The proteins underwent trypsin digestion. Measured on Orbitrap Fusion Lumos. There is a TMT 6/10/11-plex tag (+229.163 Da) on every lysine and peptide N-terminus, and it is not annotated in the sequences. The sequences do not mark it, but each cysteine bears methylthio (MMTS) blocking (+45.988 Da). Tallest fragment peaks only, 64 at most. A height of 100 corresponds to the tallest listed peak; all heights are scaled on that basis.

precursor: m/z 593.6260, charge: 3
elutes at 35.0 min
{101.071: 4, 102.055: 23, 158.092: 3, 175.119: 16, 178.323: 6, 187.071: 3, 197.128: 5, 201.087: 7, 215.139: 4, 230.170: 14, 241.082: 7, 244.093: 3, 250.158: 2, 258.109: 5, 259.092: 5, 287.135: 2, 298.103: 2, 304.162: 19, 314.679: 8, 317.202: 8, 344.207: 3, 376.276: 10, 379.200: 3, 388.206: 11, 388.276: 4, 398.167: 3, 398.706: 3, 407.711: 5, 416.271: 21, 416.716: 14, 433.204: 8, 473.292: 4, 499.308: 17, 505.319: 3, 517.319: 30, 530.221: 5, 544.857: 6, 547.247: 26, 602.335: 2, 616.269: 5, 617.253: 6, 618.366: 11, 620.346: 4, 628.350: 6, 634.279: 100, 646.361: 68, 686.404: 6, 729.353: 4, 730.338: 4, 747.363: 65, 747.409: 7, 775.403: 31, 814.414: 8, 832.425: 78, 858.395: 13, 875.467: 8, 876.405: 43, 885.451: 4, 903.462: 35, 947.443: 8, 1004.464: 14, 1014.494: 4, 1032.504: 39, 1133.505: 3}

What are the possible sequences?
SVTEQ(+0.98)GAELSNEER
Posterior probability: 0.99

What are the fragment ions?
175.119 → y1
304.162 → y2
433.204 → y3
547.247 → y4
634.279 → y5
747.363 → y6
876.405 → y7
947.443 → y8
1004.464 → y9
1133.505 → y10
317.202 → b1
416.271 → b2
517.319 → b3
646.361 → b4
775.403 → b5
832.425 → b6
903.462 → b7
1032.504 → b8
158.092 → y1-NH3
287.135 → y2-NH3
530.221 → y4-NH3
616.269 → y5-H2O
617.253 → y5-NH3
729.353 → y6-H2O
730.338 → y6-NH3
858.395 → y7-H2O
499.308 → b3-H2O
628.350 → b4-H2O
814.414 → b6-H2O
885.451 → b7-H2O
1014.494 → b8-H2O
388.276 → a2
618.366 → a4
747.409 → a5
875.467 → a7
187.071 → internal-Q(+0.98)G
201.087 → internal-AE
241.082 → internal-EQ(+0.98)-H2O
244.093 → internal-NE
258.109 → internal-Q(+0.98)GA
259.092 → internal-EQ(+0.98)
102.055 → immonium E
230.170 → cleaved tag

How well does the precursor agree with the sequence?
The error is +1.6 ppm, given a calculated m/z of 593.6250.

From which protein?
14-3-3 protein zeta/delta (Ywhaz, P63101), residues 28 to 41 (not unique: other genes encoding it, 1).

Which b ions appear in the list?
b1, b2, b3, b4, b5, b6, b7 and b8.